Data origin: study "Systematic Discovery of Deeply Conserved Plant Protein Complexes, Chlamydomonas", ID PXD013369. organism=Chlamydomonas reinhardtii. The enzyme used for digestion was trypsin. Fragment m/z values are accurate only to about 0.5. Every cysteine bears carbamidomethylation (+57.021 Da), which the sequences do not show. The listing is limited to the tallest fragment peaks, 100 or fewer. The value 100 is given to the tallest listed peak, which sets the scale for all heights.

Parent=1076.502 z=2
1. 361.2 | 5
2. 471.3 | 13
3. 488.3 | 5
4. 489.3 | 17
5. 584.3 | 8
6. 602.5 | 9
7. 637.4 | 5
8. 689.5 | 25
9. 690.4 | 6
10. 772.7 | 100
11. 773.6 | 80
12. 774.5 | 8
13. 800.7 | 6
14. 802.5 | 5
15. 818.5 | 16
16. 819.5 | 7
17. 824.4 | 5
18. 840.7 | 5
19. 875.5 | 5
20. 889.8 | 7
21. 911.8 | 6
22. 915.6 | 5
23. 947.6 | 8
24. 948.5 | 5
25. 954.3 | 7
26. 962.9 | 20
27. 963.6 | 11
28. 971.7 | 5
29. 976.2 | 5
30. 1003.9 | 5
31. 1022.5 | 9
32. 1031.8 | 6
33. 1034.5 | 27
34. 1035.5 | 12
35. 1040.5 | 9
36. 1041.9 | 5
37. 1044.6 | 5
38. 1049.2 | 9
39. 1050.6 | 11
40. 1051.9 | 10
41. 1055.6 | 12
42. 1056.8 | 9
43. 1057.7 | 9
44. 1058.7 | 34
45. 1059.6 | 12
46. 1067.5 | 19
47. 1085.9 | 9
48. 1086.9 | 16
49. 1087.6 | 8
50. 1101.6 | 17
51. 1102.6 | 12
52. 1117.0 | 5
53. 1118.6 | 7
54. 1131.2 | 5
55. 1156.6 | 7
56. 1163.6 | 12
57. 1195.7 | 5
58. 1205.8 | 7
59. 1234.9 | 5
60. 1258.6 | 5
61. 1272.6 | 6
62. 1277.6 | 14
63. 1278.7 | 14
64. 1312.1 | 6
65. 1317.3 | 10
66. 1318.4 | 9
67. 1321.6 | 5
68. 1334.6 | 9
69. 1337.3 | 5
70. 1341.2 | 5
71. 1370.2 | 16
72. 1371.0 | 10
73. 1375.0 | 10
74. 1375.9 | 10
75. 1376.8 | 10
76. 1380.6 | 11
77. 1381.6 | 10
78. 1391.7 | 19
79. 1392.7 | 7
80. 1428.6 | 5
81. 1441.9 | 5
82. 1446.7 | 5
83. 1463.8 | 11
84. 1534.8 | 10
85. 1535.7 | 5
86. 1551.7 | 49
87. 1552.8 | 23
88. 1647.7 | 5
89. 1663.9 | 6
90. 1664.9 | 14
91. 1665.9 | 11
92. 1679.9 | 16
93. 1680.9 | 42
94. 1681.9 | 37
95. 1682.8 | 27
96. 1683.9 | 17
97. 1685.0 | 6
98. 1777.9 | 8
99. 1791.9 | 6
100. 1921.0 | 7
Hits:
#1 QVFLLCNNESEESLQEGR (confidence 99%)
Modifications: only the fixed ones | Elemental formula: C89H142N26O34S | Explained intensity: 38% | Cleavages seen: 15 of 17 | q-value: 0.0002 | From protein: S1 motif domain-containing protein (CHLRE_09g403182v5, A0A2K3DF59) | Protein positions: 1302-1319 | Neutral mass: 2150.989 Da
Annotated peaks: 361.2 (y3), 471.3 (b4-NH3 or y4-H2O), 488.3 (b4), 489.3 (y4), 584.3 (y5-H2O or b5-NH3), 602.5 (y5), 689.5 (y6), 690.4 (y6+i), 818.5 (y7), 819.5 (y7+i), 875.5 (b7), 947.6 (y8), 948.5 (y8+i), 962.9 (y16^2), 1034.5 (y9), 1035.5 (y9+i), 1067.5 (p-H2O^2), 1101.6 (b9-NH3), 1102.6 (b9-NH3+i), 1118.6 (b9), 1163.6 (y10), 1277.6 (y11), 1278.7 (y11+i), 1334.6 (b11), 1391.7 (y12), 1392.7 (y12+i), 1446.7 (b12-NH3), 1463.8 (b12), 1534.8 (y13-NH3), 1535.7 (y13-NH3+i), 1551.7 (y13), 1552.8 (y13+i), 1647.7 (y14-NH3), 1663.9 (b14), 1664.9 (y14), 1665.9 (y14+i), 1777.9 (y15), 1791.9 (b15), 1921.0 (b16)